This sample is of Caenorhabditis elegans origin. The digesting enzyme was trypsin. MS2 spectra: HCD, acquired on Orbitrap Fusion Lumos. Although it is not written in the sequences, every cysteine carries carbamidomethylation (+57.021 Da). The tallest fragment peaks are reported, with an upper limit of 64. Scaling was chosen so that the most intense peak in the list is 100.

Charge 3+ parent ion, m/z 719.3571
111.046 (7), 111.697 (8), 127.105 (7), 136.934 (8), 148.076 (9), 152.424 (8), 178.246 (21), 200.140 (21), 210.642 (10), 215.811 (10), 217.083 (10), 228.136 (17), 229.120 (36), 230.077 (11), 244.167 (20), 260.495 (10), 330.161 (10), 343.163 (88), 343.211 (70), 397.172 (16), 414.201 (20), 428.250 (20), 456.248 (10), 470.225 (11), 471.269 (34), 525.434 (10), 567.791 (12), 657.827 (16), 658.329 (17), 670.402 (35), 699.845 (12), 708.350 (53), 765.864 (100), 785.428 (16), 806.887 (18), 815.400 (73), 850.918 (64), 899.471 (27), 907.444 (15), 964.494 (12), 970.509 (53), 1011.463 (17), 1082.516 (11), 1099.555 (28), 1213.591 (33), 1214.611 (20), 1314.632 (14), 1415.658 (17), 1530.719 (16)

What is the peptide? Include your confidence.
LDNLAVDTTNEANDAKQPAR
Probability: 0.99

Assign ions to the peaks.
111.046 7 none
111.697 8 none
127.105 7 none
136.934 8 none
148.076 9 none
152.424 8 none
178.246 21 none
200.140 21 AK internal
210.642 10 none
215.811 10 none
217.083 10 DT internal
228.136 17 NL internal
229.120 36 b2
230.077 11 DN internal
244.167 20 none
260.495 10 none
330.161 10 none
343.163 88 b3
343.211 70 y3
397.172 16 none
414.201 20 DNLA internal
428.250 20 a4
456.248 10 b4
470.225 11 none
471.269 34 y4
525.434 10 none
567.791 12 none
657.827 16 y12^2
658.329 17 y12^2+i
670.402 35 y6
699.845 12 none
708.350 53 y13^2
765.864 100 y14^2
785.428 16 y7
806.887 18 y15-NH3^2
815.400 73 y15^2
850.918 64 y16^2
899.471 27 y8
907.444 15 b17^2
964.494 12 none
970.509 53 y9
1011.463 17 none
1082.516 11 none
1099.555 28 y10
1213.591 33 y11
1214.611 20 none
1314.632 14 none
1415.658 17 none
1530.719 16 y14

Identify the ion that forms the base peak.
The identity of the m/z 765.864 peak is y14^2: the last 14 residues (DTTNEANDAKQPAR), charge 2+.

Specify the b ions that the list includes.
b2, b3, b4 and b17.

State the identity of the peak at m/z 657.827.
The peak at m/z 657.827 comes from y12^2, that is, the last 12 residues (TNEANDAKQPAR), charge 2+.